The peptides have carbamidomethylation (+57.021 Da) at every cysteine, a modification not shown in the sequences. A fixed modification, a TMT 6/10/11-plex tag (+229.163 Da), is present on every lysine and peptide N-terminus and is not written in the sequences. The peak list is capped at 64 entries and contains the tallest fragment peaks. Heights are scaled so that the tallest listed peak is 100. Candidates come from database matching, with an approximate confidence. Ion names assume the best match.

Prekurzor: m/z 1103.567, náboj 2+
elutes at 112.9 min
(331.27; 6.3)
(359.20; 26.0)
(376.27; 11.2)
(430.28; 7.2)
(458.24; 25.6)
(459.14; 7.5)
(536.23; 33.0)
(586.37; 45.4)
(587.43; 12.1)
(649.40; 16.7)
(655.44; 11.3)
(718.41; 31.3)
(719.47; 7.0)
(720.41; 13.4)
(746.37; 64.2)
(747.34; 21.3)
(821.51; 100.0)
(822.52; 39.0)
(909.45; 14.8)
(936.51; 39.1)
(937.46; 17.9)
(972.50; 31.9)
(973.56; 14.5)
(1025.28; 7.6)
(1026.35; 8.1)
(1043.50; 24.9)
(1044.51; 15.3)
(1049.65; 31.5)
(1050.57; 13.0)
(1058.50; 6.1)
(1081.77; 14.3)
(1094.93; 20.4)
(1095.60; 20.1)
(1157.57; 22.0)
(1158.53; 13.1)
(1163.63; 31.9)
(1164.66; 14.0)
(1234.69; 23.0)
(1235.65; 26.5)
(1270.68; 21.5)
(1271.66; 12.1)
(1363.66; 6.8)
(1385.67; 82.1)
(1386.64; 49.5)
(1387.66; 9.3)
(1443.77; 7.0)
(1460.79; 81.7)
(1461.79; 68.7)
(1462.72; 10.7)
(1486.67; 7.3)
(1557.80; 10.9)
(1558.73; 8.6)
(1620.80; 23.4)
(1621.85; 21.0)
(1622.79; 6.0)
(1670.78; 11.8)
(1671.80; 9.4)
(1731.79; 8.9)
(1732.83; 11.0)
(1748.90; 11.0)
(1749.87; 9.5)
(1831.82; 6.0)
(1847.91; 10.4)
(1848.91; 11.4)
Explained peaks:
mz,ion
376.27,y(1)
536.23,y(2)
649.40,y(3)
720.41,y(4)
821.51,y(5)
936.51,y(6)
1049.65,y(7)
1163.63,y(8)
1234.69,y(9)
1363.66,y(10)
1460.79,y(11)
1620.80,y(12)
1748.90,y(13)
1847.91,y(14)
359.20,b(1)
458.24,b(2)
586.37,b(3)
746.37,b(4)
972.50,b(6)
1043.50,b(7)
1157.57,b(8)
1270.68,b(9)
1385.67,b(10)
1486.67,b(11)
1557.80,b(12)
1670.78,b(13)
1443.77,y(11)-NH3
1731.79,y(13)-NH3
331.27,a(1)
430.28,a(2)
718.41,a(4)
459.14,b(2)+i
587.43,b(3)+i
747.34,b(4)+i
822.52,y(5)+i
937.46,y(6)+i
973.56,b(6)+i
1044.51,b(7)+i
1050.57,y(7)+i
1158.53,b(8)+i
1164.66,y(8)+i
1271.66,b(9)+i
1386.64,b(10)+i
1461.79,y(11)+i
1558.73,b(12)+i
1621.85,y(12)+i
1671.80,b(13)+i
1732.83,y(13)-NH3+i
1749.87,y(13)+i
1848.91,y(14)+i
Likeliest peptide: EVQCPEANIDTALCK (almost certain)
PTMs: only the fixed ones
Formula: C87[13C]8H158N22[15N]2O31S2
Measured neutral mass: 2205.119 Da
Residues the ladder does not order: none

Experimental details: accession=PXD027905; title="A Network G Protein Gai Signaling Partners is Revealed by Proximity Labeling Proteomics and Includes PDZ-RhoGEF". Material from Homo sapiens was analysed. Protein digestion was performed with trypsin. Tandem mass spectra were obtained on Orbitrap Fusion by means of CID fragmentation. MS2 resolution: low (0.5 m/z tolerance).